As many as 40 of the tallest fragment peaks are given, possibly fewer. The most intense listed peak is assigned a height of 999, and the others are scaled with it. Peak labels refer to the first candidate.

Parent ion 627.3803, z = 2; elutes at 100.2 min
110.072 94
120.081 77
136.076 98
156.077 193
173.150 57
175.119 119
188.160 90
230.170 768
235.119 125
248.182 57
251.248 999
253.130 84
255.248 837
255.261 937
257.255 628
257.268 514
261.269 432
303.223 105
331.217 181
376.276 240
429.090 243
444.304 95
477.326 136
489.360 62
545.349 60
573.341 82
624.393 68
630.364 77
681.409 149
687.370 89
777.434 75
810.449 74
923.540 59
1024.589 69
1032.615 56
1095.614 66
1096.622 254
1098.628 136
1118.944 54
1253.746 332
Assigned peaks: y1 +K(tmt) (376.28), y2 +T (477.33), y3 +F (624.39), y4 +G (681.41), y5 +E (810.45), y6 +L (923.54), b1 +(tmt)-T (331.22), b2 +L (444.30), b3 +E (573.34), b4 +G (630.36), b5 +F (777.43), a1 (303.22), a3 (545.35), p (1253.75), imm. F (120.08), intact tag (230.17)
Proposed peptide: (tmt)-TLEGFTK(tmt)
Estimated probability: 99%
Elemental formula: C52[13C]8H98N10[15N]2O16
Calculated monoisotopic mass: 1252.7433 Da
Intensity explained: 29%
Cleavages seen: 6 of 6
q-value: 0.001
Neutral mass: 1252.746 Da

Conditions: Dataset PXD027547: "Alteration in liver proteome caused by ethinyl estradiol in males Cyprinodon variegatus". Derived from Cyprinodon variegatus. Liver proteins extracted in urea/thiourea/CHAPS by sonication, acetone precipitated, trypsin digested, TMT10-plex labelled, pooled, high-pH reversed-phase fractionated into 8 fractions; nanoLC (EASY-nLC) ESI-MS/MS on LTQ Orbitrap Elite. The sample: run type: fraction series; material: liver; sex: male; TMT mix: 5 ethinyl estradiol 100 ng/L pools and 5 solvent control (DMSO) pools; time: 7 days exposure. The digest was prepared with trypsin. MS instrument: LTQ Orbitrap Elite.